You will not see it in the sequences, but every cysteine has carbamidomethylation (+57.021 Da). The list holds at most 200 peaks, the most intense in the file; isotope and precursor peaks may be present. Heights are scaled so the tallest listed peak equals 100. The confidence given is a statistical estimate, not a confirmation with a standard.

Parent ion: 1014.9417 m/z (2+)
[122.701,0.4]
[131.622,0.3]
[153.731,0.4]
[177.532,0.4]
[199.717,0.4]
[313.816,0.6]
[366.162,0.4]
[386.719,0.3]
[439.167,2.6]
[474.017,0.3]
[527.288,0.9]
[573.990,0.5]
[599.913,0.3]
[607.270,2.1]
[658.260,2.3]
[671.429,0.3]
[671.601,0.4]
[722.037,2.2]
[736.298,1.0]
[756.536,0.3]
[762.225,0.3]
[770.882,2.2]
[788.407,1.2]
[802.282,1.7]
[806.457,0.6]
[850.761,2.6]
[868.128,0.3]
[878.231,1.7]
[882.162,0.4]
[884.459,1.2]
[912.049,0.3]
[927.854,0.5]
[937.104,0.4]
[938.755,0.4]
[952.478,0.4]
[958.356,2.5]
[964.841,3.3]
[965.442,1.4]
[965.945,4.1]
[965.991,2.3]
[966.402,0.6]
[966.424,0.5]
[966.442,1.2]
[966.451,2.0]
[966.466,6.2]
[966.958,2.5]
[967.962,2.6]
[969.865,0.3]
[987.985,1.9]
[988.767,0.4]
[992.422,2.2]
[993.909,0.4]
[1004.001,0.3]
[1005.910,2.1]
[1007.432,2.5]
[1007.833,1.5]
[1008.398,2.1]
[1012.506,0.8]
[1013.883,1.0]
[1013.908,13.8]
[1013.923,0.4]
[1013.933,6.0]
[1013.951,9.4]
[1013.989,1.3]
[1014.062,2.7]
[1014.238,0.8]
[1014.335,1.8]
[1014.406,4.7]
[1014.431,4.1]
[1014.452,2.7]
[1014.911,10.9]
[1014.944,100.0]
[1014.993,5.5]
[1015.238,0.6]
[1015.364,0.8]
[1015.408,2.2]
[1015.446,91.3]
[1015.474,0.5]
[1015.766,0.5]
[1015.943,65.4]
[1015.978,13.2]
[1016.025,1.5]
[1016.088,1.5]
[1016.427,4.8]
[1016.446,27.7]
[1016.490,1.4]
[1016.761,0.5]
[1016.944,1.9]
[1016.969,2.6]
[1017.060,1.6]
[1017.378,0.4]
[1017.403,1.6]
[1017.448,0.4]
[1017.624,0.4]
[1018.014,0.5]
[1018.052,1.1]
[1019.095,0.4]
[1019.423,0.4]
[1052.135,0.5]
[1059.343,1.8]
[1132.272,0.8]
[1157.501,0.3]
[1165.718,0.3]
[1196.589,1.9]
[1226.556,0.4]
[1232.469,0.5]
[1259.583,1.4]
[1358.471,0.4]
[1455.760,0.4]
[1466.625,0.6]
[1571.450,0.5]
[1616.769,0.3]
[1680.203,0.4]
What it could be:
1. LRPISDDSES[+79.9663]IEESDTR (confidence 50%)
2. LRPISDDS[+79.9663]ESIEESDTR (confidence 30%)
3. LRPIS[+79.9663]DDSESIEESDTR (confidence 5%)
Too few site-determining ions to place the modification firmly.
From protein: Centromere protein U (CENPU, Q71F23)
Position in protein: 132-148
Taxon: Homo sapiens
Observed mass: 2027.869 Da
Assignments (best match):
| m/z | ion |
|---|---|
| 607.270 | y5 |
| 736.298 | y6 |
| 884.459 | b8 |
| 965.945 | precursor-H3PO4++ |
| 1014.944 | precursor++ |
| 1232.469 | y10 |

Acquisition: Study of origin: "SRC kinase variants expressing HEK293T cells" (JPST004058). The origin of the sample is Homo sapiens. The sample: strain: HEK293T; material: cell lysate; extract: TiO2 phosphopeptide enrichment. Protease for the digest: trypsin.